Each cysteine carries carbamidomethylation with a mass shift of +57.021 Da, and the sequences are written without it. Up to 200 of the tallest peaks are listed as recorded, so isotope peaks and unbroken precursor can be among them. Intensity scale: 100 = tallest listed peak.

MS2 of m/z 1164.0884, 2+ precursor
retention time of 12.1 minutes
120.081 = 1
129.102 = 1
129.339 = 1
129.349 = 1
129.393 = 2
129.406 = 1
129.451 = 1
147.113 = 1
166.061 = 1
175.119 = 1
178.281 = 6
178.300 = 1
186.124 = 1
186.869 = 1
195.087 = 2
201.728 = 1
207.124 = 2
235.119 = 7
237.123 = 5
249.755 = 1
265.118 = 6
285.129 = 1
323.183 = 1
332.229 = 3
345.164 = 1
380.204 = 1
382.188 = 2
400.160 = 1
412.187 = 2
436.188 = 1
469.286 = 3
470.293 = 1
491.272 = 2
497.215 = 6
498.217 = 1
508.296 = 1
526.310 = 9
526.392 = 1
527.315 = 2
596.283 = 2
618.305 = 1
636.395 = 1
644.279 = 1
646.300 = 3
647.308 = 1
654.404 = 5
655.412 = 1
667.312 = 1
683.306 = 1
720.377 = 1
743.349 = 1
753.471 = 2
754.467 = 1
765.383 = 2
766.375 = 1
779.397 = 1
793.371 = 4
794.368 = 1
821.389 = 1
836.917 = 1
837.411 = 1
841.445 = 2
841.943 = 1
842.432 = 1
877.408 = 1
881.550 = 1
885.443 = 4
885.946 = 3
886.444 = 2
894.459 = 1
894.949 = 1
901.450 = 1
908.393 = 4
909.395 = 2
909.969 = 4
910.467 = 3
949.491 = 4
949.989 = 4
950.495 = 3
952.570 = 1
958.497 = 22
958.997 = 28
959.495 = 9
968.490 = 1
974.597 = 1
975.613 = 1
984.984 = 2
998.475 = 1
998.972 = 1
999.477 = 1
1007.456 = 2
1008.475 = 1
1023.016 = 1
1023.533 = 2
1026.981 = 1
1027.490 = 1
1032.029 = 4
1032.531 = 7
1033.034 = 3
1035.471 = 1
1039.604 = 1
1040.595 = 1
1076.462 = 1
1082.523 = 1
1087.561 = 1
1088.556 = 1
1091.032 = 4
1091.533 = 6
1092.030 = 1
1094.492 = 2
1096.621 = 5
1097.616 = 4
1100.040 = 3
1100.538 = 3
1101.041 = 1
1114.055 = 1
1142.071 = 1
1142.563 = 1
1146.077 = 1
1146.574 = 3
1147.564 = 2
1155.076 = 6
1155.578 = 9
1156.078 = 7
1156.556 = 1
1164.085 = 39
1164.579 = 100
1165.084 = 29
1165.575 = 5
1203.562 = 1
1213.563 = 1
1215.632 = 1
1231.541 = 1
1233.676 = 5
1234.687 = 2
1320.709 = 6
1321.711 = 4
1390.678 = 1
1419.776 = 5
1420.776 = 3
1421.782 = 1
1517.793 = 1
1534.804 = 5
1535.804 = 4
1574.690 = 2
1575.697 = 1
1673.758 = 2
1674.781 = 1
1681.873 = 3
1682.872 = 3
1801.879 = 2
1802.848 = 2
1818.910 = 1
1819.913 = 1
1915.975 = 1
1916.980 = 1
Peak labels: 147.113 is y1 +K, 332.229 is y3 +GK, 469.286 is y4 +H, 526.310 is y5 +G, 654.404 is y6 +K, 753.471 is y7 +V, 952.570 is y9 +AQ, 1039.604 is y10 +S, 1096.621 is y11 +G, 1233.676 is y12 +H, 1320.709 is y13 +S, 1419.776 is y14 +V, 1534.804 is y15 +D, 1681.873 is y16 +F, 841.445 is y16^2, 1818.910 is y17 +H, 909.969 is y17^2, 1915.975 is y18 +P, 958.497 is y18^2, 1032.029 is y19^2 +F, 265.118 is b2 +TY, 412.187 is b3 +F, 646.300 is b5 +PH, 793.371 is b6 +F, 908.393 is b7 +D, 1007.456 is b8 +V, 1094.492 is b9 +S, 1231.541 is b10 +H, 1574.690 is b14, 1673.758 is b15 +V, 1801.879 is b16 +K, 998.475 is b18^2 +GH, 1026.981 is b19^2 +G, 1091.032 is b20^2 +K, 129.102 is y1-H2O, 1517.793 is y15-NH3, 949.491 is y18-H2O^2, 1023.016 is y19-H2O^2, 1082.523 is b20-NH3^2, 237.123 is a2, 618.305 is a5, 1203.562 is a10, 1155.076 is p-H2O^2, 1164.085 is p^2, 186.124 is int. KG, 195.087 is int. HG, 207.124 is int. PH-CO, 235.119 is int. PH, 323.183 is int. KGH, 380.204 is int. KGHG, 382.188 is int. FPH, 400.160 is int. HFD, 497.215 is int. PHFD, 596.283 is int. PHFDV, 120.081 is imm(F), 470.293 is y4 iso1, 498.217 is int. PHFD iso1, 527.315 is y5 iso1, 647.308 is b5 iso1, 655.412 is y6 iso1, 754.467 is y7 iso1, 794.368 is b6 iso1, 841.943 is y16^2 iso1, 909.395 is b7 iso1, 910.467 is y17^2 iso1, 949.989 is y18-H2O^2 iso1, 950.495 is y18-H2O^2 iso2, 958.997 is y18^2 iso1, 959.495 is y18^2 iso2, 998.972 is b18^2 iso1, 999.477 is b18^2 iso2, 1027.490 is b19^2 iso1, 1032.531 is y19^2 iso1, 1033.034 is y19^2 iso2, 1091.533 is b20^2 iso1, 1092.030 is b20^2 iso2, 1097.616 is y11 iso1, 1155.578 is p-H2O^2 iso1, 1156.078 is p-H2O^2 iso2, 1164.579 is p^2 iso1, 1165.084 is p^2 iso2, 1234.687 is y12 iso1, 1321.711 is y13 iso1, 1420.776 is y14 iso1, 1421.782 is y14 iso2, 1535.804 is y15 iso1, 1575.697 is b14 iso1, 1682.872 is y16 iso1, 1819.913 is y17 iso1, 1916.980 is y18 iso1
Ranking: {"TYFPHFDVSHGSAQVKGHGKK": "confident"}
Modified residues: none; Calculated mass: 2326.1607 Da; Error: +0.7 ppm; Matched intensity: 84%; Measured neutral mass: 2326.162 Da

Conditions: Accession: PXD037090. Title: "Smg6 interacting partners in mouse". Taxonomy: Mus musculus. Conditions of this sample: material: chromatoid body from testis; genotype: Smg6 germ-cell conditional knockout (Ngn3-Cre); extract: DDX4 immunoprecipitation (chromatoid body isolation). Proteolysis was carried out with trypsin. Measured on LTQ Orbitrap Elite (HCD).